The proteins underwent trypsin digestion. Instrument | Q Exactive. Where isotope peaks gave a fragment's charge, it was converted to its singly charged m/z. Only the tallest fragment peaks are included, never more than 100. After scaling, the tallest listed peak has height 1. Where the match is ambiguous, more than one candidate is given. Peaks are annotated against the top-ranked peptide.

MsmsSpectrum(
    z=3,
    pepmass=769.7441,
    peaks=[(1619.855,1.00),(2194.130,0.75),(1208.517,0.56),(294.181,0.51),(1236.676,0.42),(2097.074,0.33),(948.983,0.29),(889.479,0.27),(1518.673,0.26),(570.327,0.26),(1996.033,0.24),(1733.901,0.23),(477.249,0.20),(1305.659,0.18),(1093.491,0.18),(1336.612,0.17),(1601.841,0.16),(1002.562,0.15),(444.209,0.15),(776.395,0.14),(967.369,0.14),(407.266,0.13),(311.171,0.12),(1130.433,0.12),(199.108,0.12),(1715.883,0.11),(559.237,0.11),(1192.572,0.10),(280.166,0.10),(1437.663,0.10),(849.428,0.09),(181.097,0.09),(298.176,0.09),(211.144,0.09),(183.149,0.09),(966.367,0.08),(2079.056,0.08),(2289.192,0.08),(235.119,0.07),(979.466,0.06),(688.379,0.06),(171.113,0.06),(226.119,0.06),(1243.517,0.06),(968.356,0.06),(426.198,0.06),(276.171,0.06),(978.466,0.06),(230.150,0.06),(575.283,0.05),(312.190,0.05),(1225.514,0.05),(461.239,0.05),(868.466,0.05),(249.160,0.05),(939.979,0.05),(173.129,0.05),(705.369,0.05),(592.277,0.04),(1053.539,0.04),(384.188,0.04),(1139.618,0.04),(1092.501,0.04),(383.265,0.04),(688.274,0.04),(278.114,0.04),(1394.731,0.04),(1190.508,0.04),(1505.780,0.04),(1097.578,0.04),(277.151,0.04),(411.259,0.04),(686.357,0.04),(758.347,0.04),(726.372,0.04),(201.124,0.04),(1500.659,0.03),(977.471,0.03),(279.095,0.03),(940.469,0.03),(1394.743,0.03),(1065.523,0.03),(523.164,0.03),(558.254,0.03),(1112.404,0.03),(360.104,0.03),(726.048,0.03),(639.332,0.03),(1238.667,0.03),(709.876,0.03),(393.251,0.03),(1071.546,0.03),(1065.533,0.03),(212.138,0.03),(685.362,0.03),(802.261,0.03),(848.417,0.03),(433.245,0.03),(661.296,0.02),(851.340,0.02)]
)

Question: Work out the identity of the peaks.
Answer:
- int GI, 171.11
- int TV-CO, 173.13
- int PT-H2O, 181.10
- a2, 183.15
- int PT, 199.11
- int TV, 201.12
- b2, 211.14
- int PQ, 226.12
- int PH, 235.12
- int YN, 278.11
- int PTV-H2O, 280.17
- b3-H2O, 294.18
- int PTV, 298.18
- b3, 312.19
- a4, 383.27
- int PQGT, 384.19
- b4-H2O, 393.25
- b4, 411.26
- int PTVY, 461.24
- y4, 477.25
- int PTVYN, 575.28
- y5, 592.28
- b13++, 709.88
- y7, 776.40
- y8, 889.48
- y17-H2O++, 939.98
- y17-NH3++, 940.47
- y17++, 948.98
- y9, 1002.56
- b10-H2O, 1053.54
- b10, 1071.55
- y20++, 1097.58
- y10, 1139.62
- y11, 1236.68
- b12, 1305.66
- y13, 1394.74
- y14-NH3, 1505.78
- y15-H2O, 1601.84
- y15, 1619.86
- y16-H2O, 1715.88
- y16, 1733.90
- y18, 1996.03
- y19-H2O, 2079.06
- y19, 2097.07
- y20, 2194.13

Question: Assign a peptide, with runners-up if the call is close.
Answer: IPTVYNPQGTPHIIALDC[+57.0215]GIK (prob. 0.99)

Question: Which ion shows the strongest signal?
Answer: The identity of the m/z 1619.855 peak is y15: the last 15 residues (PQGTPHIIALDCGIK), charge 1+.

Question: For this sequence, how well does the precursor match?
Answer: The theoretical value, m/z 769.7437, yields a relative error of +0.5 ppm.